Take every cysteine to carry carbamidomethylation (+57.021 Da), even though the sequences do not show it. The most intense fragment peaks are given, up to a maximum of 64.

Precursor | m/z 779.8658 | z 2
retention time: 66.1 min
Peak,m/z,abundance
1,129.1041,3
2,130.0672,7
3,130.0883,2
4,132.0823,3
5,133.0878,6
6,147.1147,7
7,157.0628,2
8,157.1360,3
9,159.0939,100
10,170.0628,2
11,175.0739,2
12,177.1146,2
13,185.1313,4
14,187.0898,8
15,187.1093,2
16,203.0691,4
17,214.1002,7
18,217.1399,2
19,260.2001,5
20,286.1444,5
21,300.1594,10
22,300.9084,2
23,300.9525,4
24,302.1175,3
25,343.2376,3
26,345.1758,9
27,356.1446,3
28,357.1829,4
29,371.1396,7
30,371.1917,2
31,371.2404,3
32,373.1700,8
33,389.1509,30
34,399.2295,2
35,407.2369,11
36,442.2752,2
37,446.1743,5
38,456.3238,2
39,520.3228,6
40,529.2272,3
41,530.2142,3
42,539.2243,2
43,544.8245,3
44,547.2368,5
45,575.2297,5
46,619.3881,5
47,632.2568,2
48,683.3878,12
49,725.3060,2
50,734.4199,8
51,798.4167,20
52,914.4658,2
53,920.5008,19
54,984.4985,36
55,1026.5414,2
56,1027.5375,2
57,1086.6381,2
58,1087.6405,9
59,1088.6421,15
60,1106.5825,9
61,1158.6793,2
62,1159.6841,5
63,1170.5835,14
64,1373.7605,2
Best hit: SDWWWDYLM(+15.99)LK
Probability correct: 99%
Also possible: n/a
Modified residues: oxidation on M9; Monoisotopic mass: 1557.6962 Da; Share of listed intensity explained: 70%; From protein: N-acetyltransferase domain-containing protein (CKN69_01220, A0A7Z8G5A2); Position in protein: 181-191; Measured neutral mass: 1557.717 Da; Residues whose order the peaks leave open: S1-D2
What each peak is:
129.1041	y1-H2O
130.0883	y1-NH3
147.1147	y1
159.0939	imm. W
175.0739	a2
203.0691	b2
260.2001	y2
302.1175	int. DW
343.2376	y3-CH4SO
345.1758	int. WW-CO
371.1396	b3-H2O
373.1700	int. WW
389.1509	b3
407.2369	y3
456.3238	y4-CH4SO
520.3228	y4
539.2243	int. DYLM(+15.99)
547.2368	a4
575.2297	b4
619.3881	y5-CH4SO
683.3878	y5
734.4199	y6-CH4SO
798.4167	y6
920.5008	y7-CH4SO
984.4985	y7
1106.5825	y8-CH4SO
1170.5835	y8

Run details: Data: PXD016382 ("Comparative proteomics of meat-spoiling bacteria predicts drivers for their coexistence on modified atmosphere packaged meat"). The sample: material: bacterial cells; medium: meat simulation medium; time: exponential growth phase. Digestion enzyme: trypsin. Acquired on Q Exactive HF-X with HCD.